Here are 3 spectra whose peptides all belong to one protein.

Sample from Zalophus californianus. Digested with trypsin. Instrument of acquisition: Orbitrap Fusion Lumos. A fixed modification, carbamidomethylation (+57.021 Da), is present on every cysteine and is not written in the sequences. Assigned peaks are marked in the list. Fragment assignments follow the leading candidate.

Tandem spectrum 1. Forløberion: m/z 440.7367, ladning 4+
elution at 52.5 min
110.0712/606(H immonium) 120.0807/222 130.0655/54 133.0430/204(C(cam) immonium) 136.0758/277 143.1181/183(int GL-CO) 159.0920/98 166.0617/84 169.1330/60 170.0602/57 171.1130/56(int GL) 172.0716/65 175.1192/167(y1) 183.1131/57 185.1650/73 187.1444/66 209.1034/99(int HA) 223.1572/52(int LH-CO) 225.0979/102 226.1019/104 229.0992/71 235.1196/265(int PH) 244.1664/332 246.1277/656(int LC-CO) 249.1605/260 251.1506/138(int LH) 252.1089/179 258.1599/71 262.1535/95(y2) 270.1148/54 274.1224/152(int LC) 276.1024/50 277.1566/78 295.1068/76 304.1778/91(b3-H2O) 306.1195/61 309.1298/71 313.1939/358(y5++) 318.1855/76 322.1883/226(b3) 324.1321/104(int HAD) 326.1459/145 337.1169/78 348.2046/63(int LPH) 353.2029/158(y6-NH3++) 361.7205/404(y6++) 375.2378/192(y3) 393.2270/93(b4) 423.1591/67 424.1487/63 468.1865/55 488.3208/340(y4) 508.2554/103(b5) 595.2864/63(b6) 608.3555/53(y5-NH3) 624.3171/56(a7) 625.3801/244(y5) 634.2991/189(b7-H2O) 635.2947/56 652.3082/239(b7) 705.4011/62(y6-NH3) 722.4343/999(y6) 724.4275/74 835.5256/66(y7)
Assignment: ALHADSGLCLPHLLSR
Confidence: secure, 99%

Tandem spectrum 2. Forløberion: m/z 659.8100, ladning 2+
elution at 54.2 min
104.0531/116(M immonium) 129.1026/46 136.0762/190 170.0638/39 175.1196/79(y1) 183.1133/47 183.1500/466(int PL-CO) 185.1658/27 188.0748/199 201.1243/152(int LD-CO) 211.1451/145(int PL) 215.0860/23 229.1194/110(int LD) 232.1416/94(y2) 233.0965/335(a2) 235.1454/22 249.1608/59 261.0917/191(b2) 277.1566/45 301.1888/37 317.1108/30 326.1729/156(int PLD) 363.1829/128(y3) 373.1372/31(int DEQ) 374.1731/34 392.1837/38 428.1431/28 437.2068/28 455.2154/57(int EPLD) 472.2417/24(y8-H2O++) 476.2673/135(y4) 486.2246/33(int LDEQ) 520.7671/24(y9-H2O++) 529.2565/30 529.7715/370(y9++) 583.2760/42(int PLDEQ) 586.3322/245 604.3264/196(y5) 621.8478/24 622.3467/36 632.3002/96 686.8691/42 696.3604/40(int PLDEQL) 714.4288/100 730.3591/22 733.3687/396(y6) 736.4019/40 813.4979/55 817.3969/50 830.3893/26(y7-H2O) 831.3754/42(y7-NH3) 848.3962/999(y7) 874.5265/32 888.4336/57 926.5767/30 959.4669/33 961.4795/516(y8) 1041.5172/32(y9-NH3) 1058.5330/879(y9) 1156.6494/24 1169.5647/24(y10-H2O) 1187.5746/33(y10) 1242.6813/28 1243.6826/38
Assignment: MEPLDEQLMGR
Confidence: secure, 99%

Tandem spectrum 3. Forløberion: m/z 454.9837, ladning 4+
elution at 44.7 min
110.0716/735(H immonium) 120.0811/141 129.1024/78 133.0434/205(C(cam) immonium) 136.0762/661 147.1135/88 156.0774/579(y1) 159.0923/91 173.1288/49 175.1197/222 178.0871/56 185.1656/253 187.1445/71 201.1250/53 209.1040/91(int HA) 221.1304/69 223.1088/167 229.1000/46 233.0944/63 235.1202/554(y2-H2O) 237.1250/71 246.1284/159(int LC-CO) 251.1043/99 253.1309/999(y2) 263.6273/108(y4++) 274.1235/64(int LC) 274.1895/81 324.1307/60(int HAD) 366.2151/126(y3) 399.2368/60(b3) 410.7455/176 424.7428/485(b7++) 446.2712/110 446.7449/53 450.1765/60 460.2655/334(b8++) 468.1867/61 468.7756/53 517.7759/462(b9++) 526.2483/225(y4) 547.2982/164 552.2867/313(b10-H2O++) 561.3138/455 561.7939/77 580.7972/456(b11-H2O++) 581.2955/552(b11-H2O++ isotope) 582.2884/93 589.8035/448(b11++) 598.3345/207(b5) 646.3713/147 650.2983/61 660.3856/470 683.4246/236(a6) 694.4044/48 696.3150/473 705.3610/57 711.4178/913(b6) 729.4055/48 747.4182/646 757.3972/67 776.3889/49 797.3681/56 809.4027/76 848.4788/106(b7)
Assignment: RLEQALHADSGLCLPH
Confidence: secure, 99%

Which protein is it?
Alpha-2-antiplasmin isoform X1 (SERPINF2, A0A6J2B382).

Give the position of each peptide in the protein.
MEPLDEQLMGR (125-135), RLEQALHADSGLCLPH (228-243), ALHADSGLCLPHLLSR (232-247).

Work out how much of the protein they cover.
The covered part amounts to 31 of 588 residues (5%).